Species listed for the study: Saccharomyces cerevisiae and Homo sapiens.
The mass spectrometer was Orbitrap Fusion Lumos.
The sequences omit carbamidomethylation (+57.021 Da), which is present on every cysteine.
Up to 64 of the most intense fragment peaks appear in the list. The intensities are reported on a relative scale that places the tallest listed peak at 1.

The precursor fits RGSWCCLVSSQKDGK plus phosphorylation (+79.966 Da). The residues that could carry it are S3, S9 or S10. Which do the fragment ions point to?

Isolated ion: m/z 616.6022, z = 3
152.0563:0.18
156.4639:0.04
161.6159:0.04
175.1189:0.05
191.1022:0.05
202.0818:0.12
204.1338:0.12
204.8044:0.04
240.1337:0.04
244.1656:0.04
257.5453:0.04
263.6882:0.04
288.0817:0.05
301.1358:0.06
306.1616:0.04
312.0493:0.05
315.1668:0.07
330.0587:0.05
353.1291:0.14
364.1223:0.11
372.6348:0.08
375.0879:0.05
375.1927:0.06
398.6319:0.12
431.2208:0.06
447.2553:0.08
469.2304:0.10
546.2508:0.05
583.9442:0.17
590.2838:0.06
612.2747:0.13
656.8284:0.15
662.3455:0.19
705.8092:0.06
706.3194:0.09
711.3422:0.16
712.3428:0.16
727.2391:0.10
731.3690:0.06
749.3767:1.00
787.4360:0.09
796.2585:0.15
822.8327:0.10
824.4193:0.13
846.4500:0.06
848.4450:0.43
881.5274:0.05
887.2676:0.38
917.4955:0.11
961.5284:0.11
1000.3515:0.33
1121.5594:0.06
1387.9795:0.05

The modification lies on S3, hence RGS[Phospho]WCCLVSSQKDGK. Ion(s) y7 at 749.3767, y8 at 848.4450 and b6 at 887.2676: match for S3, no match for S9. The fragment evidence, y7 at 749.3767, y8 at 848.4450 and b6 at 887.2676, agrees with S3 but not with S10.

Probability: 99%
Fragment annotation:
y2 204.13
a3 353.13
b5 2+ 364.12
y7 2+ 375.19
internal-SSQK 431.22
y4 447.26
b4-H3PO4 469.23
precursor-H3PO4 3+ 583.94
y6 662.35
b5 727.24
y7-H2O 731.37
y7 749.38
b13 2+ 822.83
y8 848.45
b6 887.27
y9 961.53
b7 1000.35
y10 1121.56